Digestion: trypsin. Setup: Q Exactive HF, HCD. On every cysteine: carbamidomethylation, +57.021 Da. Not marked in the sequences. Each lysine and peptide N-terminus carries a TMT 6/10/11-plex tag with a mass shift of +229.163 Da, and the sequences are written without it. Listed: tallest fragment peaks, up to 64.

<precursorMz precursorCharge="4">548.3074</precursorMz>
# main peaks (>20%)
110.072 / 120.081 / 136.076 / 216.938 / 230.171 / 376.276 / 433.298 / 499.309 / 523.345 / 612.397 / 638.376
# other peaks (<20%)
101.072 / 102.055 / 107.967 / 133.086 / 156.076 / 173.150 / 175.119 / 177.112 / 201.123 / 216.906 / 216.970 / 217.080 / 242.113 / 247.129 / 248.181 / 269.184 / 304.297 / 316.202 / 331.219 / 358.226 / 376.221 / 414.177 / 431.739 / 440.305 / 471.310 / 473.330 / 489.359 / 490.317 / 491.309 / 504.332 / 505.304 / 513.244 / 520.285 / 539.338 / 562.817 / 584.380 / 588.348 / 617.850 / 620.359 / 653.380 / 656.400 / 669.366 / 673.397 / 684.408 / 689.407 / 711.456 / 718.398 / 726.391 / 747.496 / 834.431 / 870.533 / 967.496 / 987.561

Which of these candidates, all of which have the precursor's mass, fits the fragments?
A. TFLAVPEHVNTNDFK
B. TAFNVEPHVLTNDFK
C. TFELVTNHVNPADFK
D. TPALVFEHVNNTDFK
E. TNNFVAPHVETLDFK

D

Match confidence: 0.99
Peak labels:
- y1, 376.28
- y2, 523.35
- y3, 638.38
- y6, 967.50
- b1, 331.22
- b3, 499.31
- b4, 612.40
- b5, 711.46
- b7, 987.56
- b8^2, 562.82
- b10^2, 669.37
- b11^2, 726.39
- b13^2, 834.43
- y3-H2O, 620.36
- a3, 471.31
- internal TD, 217.08
- internal FEH, 414.18
- internal VFEH, 513.24
- imm(E), 102.06
- imm(H), 110.07
- imm(F), 120.08
- tag ion, 230.17